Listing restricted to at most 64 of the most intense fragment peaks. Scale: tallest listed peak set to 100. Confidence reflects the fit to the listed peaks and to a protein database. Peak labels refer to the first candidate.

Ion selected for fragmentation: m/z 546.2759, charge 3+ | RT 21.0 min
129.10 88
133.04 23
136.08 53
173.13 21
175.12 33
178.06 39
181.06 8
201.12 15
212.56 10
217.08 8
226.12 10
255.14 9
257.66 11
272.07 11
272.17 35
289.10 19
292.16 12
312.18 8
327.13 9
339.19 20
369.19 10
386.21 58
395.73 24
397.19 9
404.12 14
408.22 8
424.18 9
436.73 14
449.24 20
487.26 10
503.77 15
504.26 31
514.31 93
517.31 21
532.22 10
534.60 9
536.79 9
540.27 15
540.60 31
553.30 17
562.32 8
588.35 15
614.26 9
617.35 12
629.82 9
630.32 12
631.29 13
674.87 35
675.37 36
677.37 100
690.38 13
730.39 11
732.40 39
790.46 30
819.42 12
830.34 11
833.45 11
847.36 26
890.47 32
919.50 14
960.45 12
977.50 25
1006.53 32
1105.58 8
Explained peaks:
mz,ion
175.12,y1 +R
272.17,y2 +P
386.21,y3 +N
514.31,y4 +K
257.66,y4++
677.37,y5 +Y
339.19,y5++
790.46,y6 +L
395.73,y6++
919.50,y7 +E
1006.53,y8 +S
503.77,y8++
553.30,y9++ +V
617.35,y10++ +K
674.87,y11++ +D
289.10,b2 +C(cam)Q
404.12,b3 +D
532.22,b4 +K
631.29,b5 +V
847.36,b7 +SE
424.18,b7++
960.45,b8 +L
255.14,y2-NH3
369.19,y3-NH3
730.39,y12-NH3++
272.07,b2-NH3
614.26,b5-NH3
830.34,b7-NH3
133.04,a1
540.27,precursor-H2O+++
540.60,precursor-NH3+++
217.08,internal SE
292.16,internal YK
136.08,immonium Y
675.37,y11++ isotope
Call: C(cam)QDKVSELYKNPR
Estimated probability: 99%
Other possibilities: none close
Mods: carbamidomethylation on C1 | Calculated mass: 1635.8039 Da | Error: +1.2 ppm | Share of listed intensity explained: 62% | Backbone bonds with an ion: 11 of 12 | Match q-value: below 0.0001 | Source protein: Glycogen phosphorylase, muscle form (Pygm, Q9WUB3) | Protein's organism: Mus musculus
Probable co-eluting peptide: LSGTGSAGATIR/2 at m/z 545.80, with b2 201.12, y5 517.31, y6 588.35, y8 732.40, y9 833.45, y10 890.47, y11 977.50

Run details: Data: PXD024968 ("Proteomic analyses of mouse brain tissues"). The sample was prepared from Mus musculus. The proteins were cleaved with trypsin. Run on Q Exactive HF, fragmented with HCD.